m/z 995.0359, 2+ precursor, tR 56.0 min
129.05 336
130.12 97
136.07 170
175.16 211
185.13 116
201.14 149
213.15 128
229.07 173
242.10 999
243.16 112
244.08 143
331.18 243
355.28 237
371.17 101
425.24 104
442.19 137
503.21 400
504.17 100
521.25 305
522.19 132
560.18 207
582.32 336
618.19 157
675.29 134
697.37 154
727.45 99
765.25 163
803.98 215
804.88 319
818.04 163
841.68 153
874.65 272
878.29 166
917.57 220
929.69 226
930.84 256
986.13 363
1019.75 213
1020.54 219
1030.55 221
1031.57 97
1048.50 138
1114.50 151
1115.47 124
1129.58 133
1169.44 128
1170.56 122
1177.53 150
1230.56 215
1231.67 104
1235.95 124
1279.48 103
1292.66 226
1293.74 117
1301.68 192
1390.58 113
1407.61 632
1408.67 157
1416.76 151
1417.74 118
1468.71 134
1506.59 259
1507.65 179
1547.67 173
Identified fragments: 129.05 y1-H2O+, 242.10 b2+, 355.28 b3+, 503.21 y4-H2O+, 504.17 y4-H2O+ isotope, 521.25 y4+, 522.19 y4+ isotope, 582.32 b5+, 618.19 y5-H2O+, 697.37 b6+, 765.25 y6+, 818.04 y14++, 874.65 y15++, 878.29 y7+, 986.13 parent-H2O++, 1030.55 y9-H2O+, 1031.57 y9-H2O+ isotope, 1048.50 y9+, 1177.53 y10+, 1292.66 y11+, 1293.74 y11+ isotope, 1390.58 y12-NH3+, 1407.61 y12+, 1408.67 y12+ isotope, 1468.71 b13+, 1506.59 y13+, 1507.65 y13+ isotope
Peptide: LQIKVN[+0.9840]DEGIIEDARFK
Estimated probability: 0.98
Other contenders: -

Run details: The proteins were cleaved with trypsin. The peptide ions were fragmented by HCD; the mass spectrometer was Orbitrap Fusion. Fragments were measured at unit resolution, so match them within 0.5 m/z.